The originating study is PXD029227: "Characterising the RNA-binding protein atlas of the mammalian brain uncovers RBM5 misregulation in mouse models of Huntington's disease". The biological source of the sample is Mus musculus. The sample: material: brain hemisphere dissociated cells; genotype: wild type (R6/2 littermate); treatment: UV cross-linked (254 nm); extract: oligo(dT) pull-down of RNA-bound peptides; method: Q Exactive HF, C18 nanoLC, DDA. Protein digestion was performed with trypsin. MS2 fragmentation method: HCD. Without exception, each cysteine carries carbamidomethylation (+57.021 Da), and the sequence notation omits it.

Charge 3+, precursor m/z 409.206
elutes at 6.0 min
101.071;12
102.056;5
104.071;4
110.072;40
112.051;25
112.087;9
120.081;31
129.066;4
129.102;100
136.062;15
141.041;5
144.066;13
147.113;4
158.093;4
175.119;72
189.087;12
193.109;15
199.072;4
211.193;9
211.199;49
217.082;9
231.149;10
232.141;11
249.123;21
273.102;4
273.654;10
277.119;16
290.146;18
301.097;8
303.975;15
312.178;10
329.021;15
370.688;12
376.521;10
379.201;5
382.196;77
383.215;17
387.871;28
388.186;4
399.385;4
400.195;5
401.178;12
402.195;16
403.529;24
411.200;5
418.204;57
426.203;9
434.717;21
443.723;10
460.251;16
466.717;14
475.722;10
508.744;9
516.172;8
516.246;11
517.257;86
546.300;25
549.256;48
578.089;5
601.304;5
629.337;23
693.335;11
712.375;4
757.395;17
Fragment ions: 175.119 -> y1+ +R; 290.146 -> y2+ +D; 418.204 -> y3+ +Q; 546.300 -> y4+ +K; 273.654 -> y4++; 693.335 -> y5+ +M(ox); 411.200 -> y6++ +Q; 475.722 -> y7++ +E; 549.256 -> y8++ +F; 158.093 -> y1-NH3+; 400.195 -> y3-H2O+; 401.178 -> y3-NH3+; 629.337 -> y5-CH4SO+; 757.395 -> y6-CH4SO+; 379.201 -> y6-CH4SO++; 402.195 -> y6-H2O++; 443.723 -> y7-CH4SO++; 466.717 -> y7-H2O++; 517.257 -> y8-CH4SO++; 388.186 -> b3-NH3+; 516.246 -> b4-NH3+; 387.871 -> precursor-CH4SO+++; 403.529 -> precursor-NH3+++; 101.071 -> immonium Q; 102.056 -> immonium E; 112.087 -> immonium R-NH3; 120.081 -> immonium F
Top hit: KFEQM(ox)KQDR (0.99)
Molecular formula: C51H84N16O17S; Theoretical neutral mass: 1224.5921 Da; Share of listed intensity explained: 48%; Backbone bonds with an ion: 8 of 8; Order taken from the database: none